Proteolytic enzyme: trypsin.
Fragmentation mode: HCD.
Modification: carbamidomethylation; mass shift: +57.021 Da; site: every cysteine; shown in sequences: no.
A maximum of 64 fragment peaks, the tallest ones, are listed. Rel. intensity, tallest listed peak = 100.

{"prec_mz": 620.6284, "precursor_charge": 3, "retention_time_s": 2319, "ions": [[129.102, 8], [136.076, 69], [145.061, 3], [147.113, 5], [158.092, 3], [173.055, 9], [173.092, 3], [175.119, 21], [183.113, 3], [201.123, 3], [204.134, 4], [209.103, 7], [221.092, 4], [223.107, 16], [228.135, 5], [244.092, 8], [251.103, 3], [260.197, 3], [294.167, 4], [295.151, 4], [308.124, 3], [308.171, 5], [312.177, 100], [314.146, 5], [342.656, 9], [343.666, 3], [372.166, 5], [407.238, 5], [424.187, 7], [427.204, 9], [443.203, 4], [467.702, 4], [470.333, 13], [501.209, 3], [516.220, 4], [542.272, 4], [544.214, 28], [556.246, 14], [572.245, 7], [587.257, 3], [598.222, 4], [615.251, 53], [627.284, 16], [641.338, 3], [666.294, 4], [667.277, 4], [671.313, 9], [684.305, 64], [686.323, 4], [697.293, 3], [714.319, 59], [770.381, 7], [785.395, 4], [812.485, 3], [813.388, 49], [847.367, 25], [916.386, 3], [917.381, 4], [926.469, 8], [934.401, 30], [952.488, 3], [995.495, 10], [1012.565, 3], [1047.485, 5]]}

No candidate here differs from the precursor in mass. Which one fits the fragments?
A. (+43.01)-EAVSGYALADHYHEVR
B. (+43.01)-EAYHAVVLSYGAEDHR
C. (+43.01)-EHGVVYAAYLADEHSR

(+43.01)-EAYHAVVLSYGAEDHR (B).

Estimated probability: 99%
Labelled peaks:
175.119 y1 +R
312.177 y2 +H
427.204 y3 +D
556.246 y4 +E
627.284 y5 +A
314.146 y5(2+)
684.305 y6 +G
342.656 y6(2+)
847.367 y7 +Y
424.187 y7(2+)
934.401 y8 +S
467.702 y8(2+)
1047.485 y9 +L
173.055 b1 +(+43.01)-E
244.092 b2 +A
544.214 b4 +YH
615.251 b5 +A
714.319 b6 +V
813.388 b7 +V
926.469 b8 +L
158.092 y1-17
294.167 y2-18
295.151 y2-17
666.294 y6-18
667.277 y6-17
916.386 y8-18
917.381 y8-17
995.495 b9-18
145.061 a1
516.220 a4
587.257 a5
686.323 a6
785.395 a7
183.113 LS-18 internal
201.123 LS internal
209.103 HA internal
221.092 YG internal
223.107 SY-28 internal
251.103 SY internal
308.124 SYG internal
308.171 HAV internal
372.166 AYH internal
407.238 HAVV internal
443.203 AYHA internal
136.076 Imm-Y